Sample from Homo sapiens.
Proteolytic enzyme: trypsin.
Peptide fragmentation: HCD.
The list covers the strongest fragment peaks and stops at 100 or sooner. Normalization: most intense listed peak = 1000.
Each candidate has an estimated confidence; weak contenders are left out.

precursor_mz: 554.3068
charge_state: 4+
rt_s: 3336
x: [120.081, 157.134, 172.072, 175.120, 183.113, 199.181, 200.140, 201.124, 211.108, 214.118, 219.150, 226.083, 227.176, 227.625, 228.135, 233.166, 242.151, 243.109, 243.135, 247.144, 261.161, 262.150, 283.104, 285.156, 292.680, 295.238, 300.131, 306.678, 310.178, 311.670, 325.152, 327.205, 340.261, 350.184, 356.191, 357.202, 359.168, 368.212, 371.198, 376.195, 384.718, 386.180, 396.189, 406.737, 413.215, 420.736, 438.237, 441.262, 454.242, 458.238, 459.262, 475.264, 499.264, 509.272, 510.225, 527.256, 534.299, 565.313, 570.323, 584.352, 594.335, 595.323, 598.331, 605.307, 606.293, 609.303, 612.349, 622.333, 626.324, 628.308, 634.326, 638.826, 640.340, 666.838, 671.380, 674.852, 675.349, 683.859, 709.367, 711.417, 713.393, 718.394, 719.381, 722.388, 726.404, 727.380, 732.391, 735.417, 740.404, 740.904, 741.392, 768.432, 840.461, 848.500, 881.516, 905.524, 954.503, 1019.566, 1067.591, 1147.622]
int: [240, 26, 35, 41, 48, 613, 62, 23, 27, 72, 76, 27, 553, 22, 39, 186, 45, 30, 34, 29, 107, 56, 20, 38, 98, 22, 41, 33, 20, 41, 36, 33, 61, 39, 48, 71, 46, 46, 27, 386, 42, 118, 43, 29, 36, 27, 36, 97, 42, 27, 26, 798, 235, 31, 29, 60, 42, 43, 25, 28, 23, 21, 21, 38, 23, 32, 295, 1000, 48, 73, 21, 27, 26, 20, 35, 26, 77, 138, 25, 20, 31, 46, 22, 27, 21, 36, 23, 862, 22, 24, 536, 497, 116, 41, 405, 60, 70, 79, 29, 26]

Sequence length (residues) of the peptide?
The peptide has 20 residues.

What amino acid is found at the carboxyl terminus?
Arginine, R.

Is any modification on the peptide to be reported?
None.

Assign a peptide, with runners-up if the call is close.
  GRGDLLEVNLQNGILFVNSR 0.99

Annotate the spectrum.
120.081 [immonium F], 172.072 [int. NG], 175.120 [y1], 199.181 [int. LL-CO], 200.140 [int. NL-CO], 214.118 [int. VN], 219.150 [int. FV-CO], 227.176 [int. LL], 228.135 [int. NL], 233.166 [int. LF-CO], 242.151 [int. LQ], 243.109 [int. QN], 243.135 [int. LE], 247.144 [int. FV], 261.161 [int. LF], 262.150 [y2], 285.156 [int. NGI], 300.131 [int. QNG], 306.678 [b6^2+], 311.670 [y5^2+], 327.205 [int. VNL], 356.191 [int. NLQ], 359.168 [y3-NH3], 368.212 [y6^2+], 371.198 [b7^2+], 376.195 [y3], 386.180 [b4], 413.215 [int. LQNG], 420.736 [b8^2+], 458.238 [y4-NH3], 475.264 [y4], 499.264 [b5], 534.299 [b10^2+], 565.313 [y10-H2O^2+], 584.352 [a6], 594.335 [b6-H2O], 595.323 [b6-NH3], 598.331 [b11^2+], 605.307 [y5-NH3], 612.349 [b6], 622.333 [y5], 674.852 [b13-H2O^2+], 675.349 [b13-NH3^2+], 683.859 [b13^2+], 713.393 [a7], 718.394 [y6-NH3], 735.417 [y6], 740.404 [b14^2+], 740.904 [b14^2+ isotope], 741.392 [b7], 840.461 [b8], 848.500 [y7], 905.524 [y8], 954.503 [b9], 1019.566 [y9], 1067.591 [b10], 1147.622 [y10]

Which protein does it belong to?
Protocadherin alpha-5 (PCDHA5, Q9Y5H7), residues 69 to 88; it is shared, with other genes numbering 1.

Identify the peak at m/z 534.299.
m/z 534.299 is due to b10^2+, that is, the first 10 residues (GRGDLLEVNL), charge 2+.

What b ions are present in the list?
b4, b5, b6, b7, b8, b9, b10, b11, b13 and b14.